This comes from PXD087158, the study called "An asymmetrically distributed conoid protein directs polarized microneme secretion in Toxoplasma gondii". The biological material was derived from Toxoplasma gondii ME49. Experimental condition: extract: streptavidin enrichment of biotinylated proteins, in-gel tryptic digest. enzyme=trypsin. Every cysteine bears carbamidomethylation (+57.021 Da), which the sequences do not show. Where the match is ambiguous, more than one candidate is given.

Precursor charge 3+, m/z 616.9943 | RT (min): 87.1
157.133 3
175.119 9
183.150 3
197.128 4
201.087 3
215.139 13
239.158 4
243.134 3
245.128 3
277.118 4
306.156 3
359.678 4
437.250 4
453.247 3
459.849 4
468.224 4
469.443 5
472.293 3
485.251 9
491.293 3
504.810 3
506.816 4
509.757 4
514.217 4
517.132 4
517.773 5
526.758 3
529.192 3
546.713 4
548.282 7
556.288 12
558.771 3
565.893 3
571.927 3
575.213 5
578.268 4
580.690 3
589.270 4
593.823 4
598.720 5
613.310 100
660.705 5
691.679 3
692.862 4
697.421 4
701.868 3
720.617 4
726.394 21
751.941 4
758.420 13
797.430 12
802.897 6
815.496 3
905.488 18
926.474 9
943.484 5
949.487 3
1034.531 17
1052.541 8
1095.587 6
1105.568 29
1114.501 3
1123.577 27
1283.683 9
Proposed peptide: ELSVHPLFEALGAYFR (prob. 0.99)
Modifications: none
Error: +2.2 ppm
Intensity explained: 70%
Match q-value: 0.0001
Species: Toxoplasma gondii
Measured neutral mass: 1847.961 Da
Ion assignments: 175.119: y1, 201.087: int. EA, 215.139: a2, 243.134: b2, 277.118: int. FE, 437.250: int. LSVH, 453.247: b8-H2O++, 468.224: y3-NH3, 485.251: y3, 517.773: b9-H2O++, 548.282: b5-H2O, 556.288: y4, 613.310: y5, 701.868: y12-H2O++, 726.394: y6, 758.420: b7-H2O, 797.430: y7, 905.488: b8-H2O, 926.474: y8, 1034.531: b9-H2O, 1052.541: b9, 1095.587: a10, 1105.568: b10-H2O, 1123.577: b10, 1283.683: y11